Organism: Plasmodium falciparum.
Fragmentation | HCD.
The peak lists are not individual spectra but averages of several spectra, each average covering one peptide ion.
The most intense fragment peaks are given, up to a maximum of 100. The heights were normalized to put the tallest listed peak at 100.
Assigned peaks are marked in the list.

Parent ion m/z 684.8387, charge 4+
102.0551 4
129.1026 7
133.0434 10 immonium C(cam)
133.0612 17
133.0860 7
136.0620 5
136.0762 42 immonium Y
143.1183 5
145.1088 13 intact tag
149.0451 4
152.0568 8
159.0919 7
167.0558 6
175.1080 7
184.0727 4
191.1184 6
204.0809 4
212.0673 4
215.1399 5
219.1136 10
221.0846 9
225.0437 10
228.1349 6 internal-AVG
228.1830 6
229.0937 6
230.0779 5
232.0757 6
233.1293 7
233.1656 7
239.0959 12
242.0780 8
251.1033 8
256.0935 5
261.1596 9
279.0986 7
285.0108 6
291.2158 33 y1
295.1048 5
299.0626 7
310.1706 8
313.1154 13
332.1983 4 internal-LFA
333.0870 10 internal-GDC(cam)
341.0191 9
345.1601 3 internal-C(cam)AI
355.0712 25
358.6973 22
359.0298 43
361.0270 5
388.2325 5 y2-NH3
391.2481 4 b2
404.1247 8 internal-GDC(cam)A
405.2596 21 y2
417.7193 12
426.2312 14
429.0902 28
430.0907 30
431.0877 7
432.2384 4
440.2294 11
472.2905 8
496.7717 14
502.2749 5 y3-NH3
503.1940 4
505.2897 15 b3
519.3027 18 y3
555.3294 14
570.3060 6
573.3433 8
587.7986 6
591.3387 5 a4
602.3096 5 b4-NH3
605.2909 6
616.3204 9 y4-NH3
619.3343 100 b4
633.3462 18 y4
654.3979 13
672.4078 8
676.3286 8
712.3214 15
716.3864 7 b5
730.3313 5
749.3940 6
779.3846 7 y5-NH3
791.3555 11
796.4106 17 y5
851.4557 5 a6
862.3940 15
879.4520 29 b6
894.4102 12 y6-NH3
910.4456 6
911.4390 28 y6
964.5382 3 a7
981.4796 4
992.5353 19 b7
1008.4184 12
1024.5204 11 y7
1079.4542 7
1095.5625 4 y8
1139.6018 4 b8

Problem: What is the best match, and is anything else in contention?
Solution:
#1 (itraq4)-VFNNPYLFAVGDC(cam)AIDYNNNK(itraq4) (0.99)

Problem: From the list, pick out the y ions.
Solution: y1, y2, y3, y4, y5, y6, y7 and y8.

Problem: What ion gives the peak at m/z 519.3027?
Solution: mz=519.3027; ion=y3; description=the last 3 residues (NNK), charge 1+

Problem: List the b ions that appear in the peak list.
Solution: b2, b3, b4, b5, b6, b7 and b8.